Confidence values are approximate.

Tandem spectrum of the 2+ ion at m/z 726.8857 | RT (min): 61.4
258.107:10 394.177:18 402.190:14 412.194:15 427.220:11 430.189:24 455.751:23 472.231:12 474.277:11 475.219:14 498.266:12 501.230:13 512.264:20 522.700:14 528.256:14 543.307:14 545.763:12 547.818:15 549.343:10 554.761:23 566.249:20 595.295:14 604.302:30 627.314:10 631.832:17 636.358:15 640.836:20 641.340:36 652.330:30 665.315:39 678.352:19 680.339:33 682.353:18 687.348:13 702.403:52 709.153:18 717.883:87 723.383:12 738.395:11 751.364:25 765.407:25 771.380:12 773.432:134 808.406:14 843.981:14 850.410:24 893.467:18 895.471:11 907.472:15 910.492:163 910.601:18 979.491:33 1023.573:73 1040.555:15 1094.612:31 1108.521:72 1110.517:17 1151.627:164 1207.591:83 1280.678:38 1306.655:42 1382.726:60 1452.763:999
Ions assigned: 1452.763 (precursor), 1151.627 (y11), 910.492 (y8), 773.432 (y7), 717.883 (precursor-H2O^2), 1207.591 (b12), 1023.573 (y9), 1108.521 (b11), 702.403 (y6), 1306.655 (b13), 1280.678 (y12), 680.339 (b7), 979.491 (b10), 1094.612 (y10), 604.302 (b12^2), 751.364 (b8), 430.189 (b5), 455.751 (y8^2), 554.761 (b11^2), 640.836 (y12^2), 682.353 (y13-H2O^2), 893.467 (y8-NH3), 631.832 (y12-H2O^2), 547.818 (y10^2), 595.295 (b12-H2O^2), 545.763 (b11-H2O^2), 258.107 (int(EGA))
Likeliest peptide: ATEGAIHAVEEVVK
Match confidence: near certain
Elemental formula: C63H105N17O22; Mass error: -3.6 ppm; Share of listed intensity explained: 78%; Backbone bonds with an ion: 11 of 13; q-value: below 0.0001; Protein's organism: Homo sapiens; Order taken from the database: A1-T2, V9-E10

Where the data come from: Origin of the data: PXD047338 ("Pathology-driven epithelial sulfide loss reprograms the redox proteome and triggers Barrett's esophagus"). The sample is from Homo sapiens. The sample: material: esophageal biopsy. The peptides come from proteins digested with trypsin. Note that the instrument was timsTOF Pro 2.